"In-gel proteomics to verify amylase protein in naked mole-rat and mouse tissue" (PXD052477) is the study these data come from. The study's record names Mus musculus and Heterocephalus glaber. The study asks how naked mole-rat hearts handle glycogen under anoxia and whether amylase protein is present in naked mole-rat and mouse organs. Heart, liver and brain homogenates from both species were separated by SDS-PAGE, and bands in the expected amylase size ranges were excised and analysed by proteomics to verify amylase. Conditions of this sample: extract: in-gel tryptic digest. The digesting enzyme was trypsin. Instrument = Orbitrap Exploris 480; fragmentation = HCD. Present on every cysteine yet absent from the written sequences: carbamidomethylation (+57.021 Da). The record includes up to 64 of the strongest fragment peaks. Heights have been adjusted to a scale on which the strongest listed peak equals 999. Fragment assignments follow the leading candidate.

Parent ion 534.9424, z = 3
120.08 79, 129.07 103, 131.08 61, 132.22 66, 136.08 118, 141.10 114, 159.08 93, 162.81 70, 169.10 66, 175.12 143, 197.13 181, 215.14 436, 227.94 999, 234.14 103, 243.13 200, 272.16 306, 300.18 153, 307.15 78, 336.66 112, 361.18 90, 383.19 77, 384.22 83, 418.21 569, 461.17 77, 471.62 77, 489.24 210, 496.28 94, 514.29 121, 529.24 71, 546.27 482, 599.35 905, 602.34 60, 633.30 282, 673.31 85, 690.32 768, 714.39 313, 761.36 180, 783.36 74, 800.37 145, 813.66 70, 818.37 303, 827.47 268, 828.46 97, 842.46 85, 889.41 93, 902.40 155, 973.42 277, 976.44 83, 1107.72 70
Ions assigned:
- 129.07: int AG
- 131.08: a2+
- 159.08: b2+
- 175.12: y1+
- 215.14: int LE-CO
- 243.13: int LE
- 272.16: b3+
- 336.66: y8-H2O++
- 361.18: y3+
- 418.21: y4+
- 489.24: y5+
- 496.28: b5-H2O+
- 514.29: b5+
- 529.24: y6-NH3+
- 546.27: y6+
- 633.30: y7+
- 690.32: y8+
- 714.39: b7+
- 761.36: y9+
- 800.37: y10-H2O+
- 818.37: y10+
- 842.46: b9+
- 889.41: y11+
- 976.44: y12+
Assignment: TGLLELSAGAGSGAGGER
Probability correct: 0.99
Alternatives: none close
PTMs: none | Molecular formula: C65H111N21O26 | Calculated mass: 1601.8009 Da | Intensity explained: 55% | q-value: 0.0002 | From protein: Alpha-1-syntrophin (Snta1, G5BPU9) | Position in protein: 10-27 | Protein's organism: Heterocephalus glaber | Order not fixed by the main ion series: T1-G2, L4-E5, G16-E17